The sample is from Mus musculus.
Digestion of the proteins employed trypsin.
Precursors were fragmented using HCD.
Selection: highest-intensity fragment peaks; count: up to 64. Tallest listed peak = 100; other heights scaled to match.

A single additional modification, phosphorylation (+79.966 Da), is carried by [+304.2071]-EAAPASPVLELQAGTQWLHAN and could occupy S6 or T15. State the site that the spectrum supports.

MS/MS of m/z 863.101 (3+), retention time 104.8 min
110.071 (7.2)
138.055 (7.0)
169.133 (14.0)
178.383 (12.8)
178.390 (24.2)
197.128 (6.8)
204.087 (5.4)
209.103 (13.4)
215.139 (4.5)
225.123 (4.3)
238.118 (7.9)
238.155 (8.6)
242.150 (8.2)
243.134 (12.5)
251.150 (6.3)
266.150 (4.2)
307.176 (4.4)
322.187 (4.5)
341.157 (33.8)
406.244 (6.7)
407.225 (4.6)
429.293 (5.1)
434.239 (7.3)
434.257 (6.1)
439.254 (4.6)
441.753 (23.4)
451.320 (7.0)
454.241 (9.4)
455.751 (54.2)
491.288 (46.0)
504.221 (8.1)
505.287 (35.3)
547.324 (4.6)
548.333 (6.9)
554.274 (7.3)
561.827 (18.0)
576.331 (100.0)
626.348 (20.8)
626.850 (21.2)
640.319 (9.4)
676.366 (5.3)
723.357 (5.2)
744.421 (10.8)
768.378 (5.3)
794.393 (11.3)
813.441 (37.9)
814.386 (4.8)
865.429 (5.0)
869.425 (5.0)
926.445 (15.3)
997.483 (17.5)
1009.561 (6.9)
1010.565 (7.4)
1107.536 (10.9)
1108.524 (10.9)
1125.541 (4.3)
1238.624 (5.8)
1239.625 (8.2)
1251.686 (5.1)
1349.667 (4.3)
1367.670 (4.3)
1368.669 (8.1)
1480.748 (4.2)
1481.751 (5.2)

For y7 at 869.425, y8 at 926.445 and y11 at 1238.624, S6 gives a match and placement on T15 gives none. With the modification at S6, the peptide reads [+304.2071]-EAAPAS[+79.9663]PVLELQAGTQWLHAN.

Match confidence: 99%
Peak assignments: 110.071 is immonium H, 169.133 is int PV-CO, 197.128 is int PV, 209.103 is int HA, 215.139 is int LE-CO, 225.123 is int LE-H2O, 242.150 is int LQ, 243.134 is int LE, 251.150 is int LH, 322.187 is int LHA, 341.157 is y3, 434.257 is b1, 439.254 is int PVLE, 454.241 is y4, 548.333 is a3, 554.274 is y10-H2O++, 576.331 is b3, 640.319 is y5, 744.421 is b5, 768.378 is y6, 813.441 is b6-H3PO4, 869.425 is y7, 926.445 is y8, 997.483 is y9, 1009.561 is b8-H3PO4, 1010.565 is b8-H3PO4 M+1, 1107.536 is b8, 1108.524 is y10-NH3, 1125.541 is y10, 1238.624 is y11, 1239.625 is y11 M+1, 1251.686 is b10-H3PO4, 1349.667 is b10, 1367.670 is y12, 1480.748 is y13, 1481.751 is y13 M+1